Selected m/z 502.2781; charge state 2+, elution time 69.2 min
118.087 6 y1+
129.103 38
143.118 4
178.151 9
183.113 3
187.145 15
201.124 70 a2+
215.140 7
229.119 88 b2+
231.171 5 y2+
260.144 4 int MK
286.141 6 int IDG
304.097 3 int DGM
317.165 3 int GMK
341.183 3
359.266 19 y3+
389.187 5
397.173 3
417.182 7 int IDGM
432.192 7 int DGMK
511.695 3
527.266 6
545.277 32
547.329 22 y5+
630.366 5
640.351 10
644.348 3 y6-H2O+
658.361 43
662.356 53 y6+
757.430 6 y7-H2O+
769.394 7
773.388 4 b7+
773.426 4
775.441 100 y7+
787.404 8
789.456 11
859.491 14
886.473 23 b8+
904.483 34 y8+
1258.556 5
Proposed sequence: VEIDGMKLV
How sure: 0.99
Formula: C44H78N10O14S | Calculated monoisotopic mass: 1002.5420 Da | Cleavages seen: 7 of 8 | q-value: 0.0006 | Order taken from the database: G5-M6

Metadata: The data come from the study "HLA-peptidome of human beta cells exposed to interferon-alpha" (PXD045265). Species of origin: Homo sapiens. Conditions of this sample: strain: ECN90 beta-cell line; material: pancreatic beta cells; treatment: interferon-alpha; fraction: odd HPLC fractions pool. The peptides went into the measurement without being digested by a protease. MS used: Q Exactive HF.